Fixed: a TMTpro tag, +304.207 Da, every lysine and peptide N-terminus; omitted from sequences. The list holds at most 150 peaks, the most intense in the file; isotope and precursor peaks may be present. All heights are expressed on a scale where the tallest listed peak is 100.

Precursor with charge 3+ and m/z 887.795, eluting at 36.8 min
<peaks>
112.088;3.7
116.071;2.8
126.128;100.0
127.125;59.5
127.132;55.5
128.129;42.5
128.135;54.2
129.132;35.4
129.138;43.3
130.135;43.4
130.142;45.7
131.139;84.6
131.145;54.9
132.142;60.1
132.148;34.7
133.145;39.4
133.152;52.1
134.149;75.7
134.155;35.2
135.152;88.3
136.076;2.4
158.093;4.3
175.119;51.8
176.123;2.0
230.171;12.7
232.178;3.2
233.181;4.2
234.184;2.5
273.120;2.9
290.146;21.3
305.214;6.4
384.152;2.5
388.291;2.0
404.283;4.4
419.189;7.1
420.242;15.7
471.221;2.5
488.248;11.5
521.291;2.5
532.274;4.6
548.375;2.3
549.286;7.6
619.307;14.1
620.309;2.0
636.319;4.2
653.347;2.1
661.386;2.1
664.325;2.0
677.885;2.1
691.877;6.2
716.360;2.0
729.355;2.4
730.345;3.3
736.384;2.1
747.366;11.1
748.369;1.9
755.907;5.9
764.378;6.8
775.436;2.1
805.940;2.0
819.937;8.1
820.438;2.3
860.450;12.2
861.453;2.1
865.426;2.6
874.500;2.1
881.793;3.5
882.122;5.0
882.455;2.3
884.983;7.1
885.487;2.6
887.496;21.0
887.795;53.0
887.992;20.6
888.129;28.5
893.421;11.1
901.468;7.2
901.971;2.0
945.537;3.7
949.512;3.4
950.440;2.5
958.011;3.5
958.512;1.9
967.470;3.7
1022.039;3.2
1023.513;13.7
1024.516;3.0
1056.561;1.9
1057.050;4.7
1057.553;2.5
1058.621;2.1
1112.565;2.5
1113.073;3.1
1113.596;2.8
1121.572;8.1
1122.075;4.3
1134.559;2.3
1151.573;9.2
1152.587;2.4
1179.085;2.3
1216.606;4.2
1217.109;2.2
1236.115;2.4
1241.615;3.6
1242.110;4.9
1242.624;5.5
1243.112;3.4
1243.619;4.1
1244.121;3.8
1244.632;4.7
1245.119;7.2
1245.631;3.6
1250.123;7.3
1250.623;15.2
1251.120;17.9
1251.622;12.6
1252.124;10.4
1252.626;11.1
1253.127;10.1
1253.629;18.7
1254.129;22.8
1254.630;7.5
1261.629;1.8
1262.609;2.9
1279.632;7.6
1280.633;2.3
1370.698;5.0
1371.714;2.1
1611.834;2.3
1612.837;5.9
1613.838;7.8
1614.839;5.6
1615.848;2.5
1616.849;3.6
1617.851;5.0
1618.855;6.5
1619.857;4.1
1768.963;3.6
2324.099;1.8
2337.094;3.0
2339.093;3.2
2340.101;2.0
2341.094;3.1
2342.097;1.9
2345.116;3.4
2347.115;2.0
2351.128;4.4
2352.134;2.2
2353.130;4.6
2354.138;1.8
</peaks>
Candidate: DESQEGKQQYLQSIEDR, 99%
Mods: only the fixed ones | Molecular formula: C100[13C]14H183N27[15N]4O41 | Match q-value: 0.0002 | Protein match: Succinate dehydrogenase [ubiquinone] iron-sulfur subunit, mitochondrial (Sdhb, Q9CQA3) | Protein's organism: Mus musculus | Neutral mass: 2660.363 Da | Order not shown by the fragments: none
Annotation: imm(R-NH3) (112.09) | tag reporter (126.13) | tag reporter (127.13) | tag reporter (127.13) | tag reporter (128.13) | tag reporter (128.14) | tag reporter (129.13) | tag reporter (129.14) | tag reporter (130.14) | tag reporter (130.14) | tag reporter (131.14) | tag reporter (131.15) | tag reporter (132.14) | tag reporter (132.15) | tag reporter (133.15) | tag reporter (133.15) | tag reporter (134.15) | tag reporter (134.16) | tag reporter (135.15) | imm(Y) (136.08) | y1-NH3 (158.09) | y1 (175.12) | y1 13C (176.12) | y2-NH3 (273.12) | y2 (290.15) | tag ion (305.21) | y3 (419.19) | b1 (420.24) | a2 (521.29) | y4 (532.27) | b2 (549.29) | y5 (619.31) | y5 13C (620.31) | b3 (636.32) | b7++ (691.88) | y6-H2O (729.36) | y6-NH3 (730.35) | a4 (736.38) | y6 (747.37) | y6 13C (748.37) | b8++ (755.91) | b4 (764.38) | b9++ (819.94) | b9++ 13C (820.44) | y7 (860.45) | y7 13C (861.45) | a5 (865.43) | p-H2O+++ (881.79) | p-H2O+++ 13C (882.12) | p-H2O+++ 13C2 (882.46) | y12++ (884.98) | y12++ 13C (885.49) | p+++ (887.80) | p+++ 13C (888.13) | b5 (893.42) | b10++ (901.47) | b10++ 13C (901.97) | y13++ (949.51) | b6 (950.44) | b11++ (958.01) | b11++ 13C (958.51) | b12++ (1022.04) | y8 (1023.51) | y8 13C (1024.52) | y15++ (1057.05) | y15++ 13C (1057.55) | y16-H2O++ (1112.57) | y16-H2O++ 13C (1113.07) | y16++ (1121.57) | y16++ 13C (1122.08) | y9 (1151.57) | y9 13C (1152.59) | y10-H2O (1261.63) | y10-NH3 (1262.61) | y10 (1279.63) | y10 13C (1280.63) | y12 (1768.96)

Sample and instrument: The sample was obtained from Mus musculus. Sample details: run type: fraction series; material: liver; fraction: 22. The digestion used trypsin. Fragment spectra were generated by HCD and measured on Orbitrap Exploris 480.